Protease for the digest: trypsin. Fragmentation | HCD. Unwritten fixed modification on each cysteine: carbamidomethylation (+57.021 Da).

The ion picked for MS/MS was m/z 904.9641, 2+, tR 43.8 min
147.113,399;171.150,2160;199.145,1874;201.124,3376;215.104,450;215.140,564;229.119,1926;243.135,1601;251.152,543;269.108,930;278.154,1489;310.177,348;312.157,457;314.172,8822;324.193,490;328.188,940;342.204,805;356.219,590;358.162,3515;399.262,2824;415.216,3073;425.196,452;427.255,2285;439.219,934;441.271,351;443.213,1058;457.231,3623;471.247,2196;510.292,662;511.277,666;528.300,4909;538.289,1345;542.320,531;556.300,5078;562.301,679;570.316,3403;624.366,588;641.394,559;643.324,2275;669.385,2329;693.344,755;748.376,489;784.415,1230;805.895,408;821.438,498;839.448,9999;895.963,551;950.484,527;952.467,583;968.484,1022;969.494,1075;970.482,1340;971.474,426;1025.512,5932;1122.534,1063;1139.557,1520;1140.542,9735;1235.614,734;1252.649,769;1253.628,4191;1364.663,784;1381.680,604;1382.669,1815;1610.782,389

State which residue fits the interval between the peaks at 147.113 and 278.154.
A gap of 131.041 fits methionine (M), residue mass 131.040.

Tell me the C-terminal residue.
Lysine, i.e. K.

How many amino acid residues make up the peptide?
Its length is 16 residues.

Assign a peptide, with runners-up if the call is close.
VVDIELN(+0.98)GEPVDLHMK (very strong)

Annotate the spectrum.
y1 147.113
y2 278.154
y3 415.216
y4 528.300
y5 643.324
y7 839.448
y8 968.484
y9 1025.512
y10 1140.542
y11 1253.628
y12 1382.669
y13 2+ 748.376
y14 1610.782
y14 2+ 805.895
b2 199.145
b3 314.172
b4 427.255
b5 556.300
b6 669.385
b7 784.415
b9 970.482
y4-NH3 511.277
y7-H2O 821.438
y8-H2O 950.484
y10-H2O 1122.534
y11-H2O 1235.614
y12-H2O 1364.663
b5-H2O 538.289
b9-H2O 952.467
a2 171.150
a4 399.262
a6 641.394
precursor-H2O 2+ 895.963
internal DI-CO 201.124
internal VD 215.104
internal IE-CO 215.140
internal DI 229.119
internal IE 243.135
internal LH 251.152
internal HM 269.108
internal PVD 312.157
internal VDI 328.188
internal IEL 356.219
internal DIE 358.162
internal VDIE 457.231
internal DIEL 471.247
internal PVDLH 562.301
internal PVDLHM 693.344
y8 M+1 969.494

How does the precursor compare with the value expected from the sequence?
Taking 904.9586 as the calculated m/z, the error equals +6.1 ppm.

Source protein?
Phosphatidate phosphatase LPIN3 (LPIN3, Q9BQK8), residues 64 to 79.

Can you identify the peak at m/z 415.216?
m/z 415.216 is due to y3, that is, the last 3 residues (HMK), charge 1+.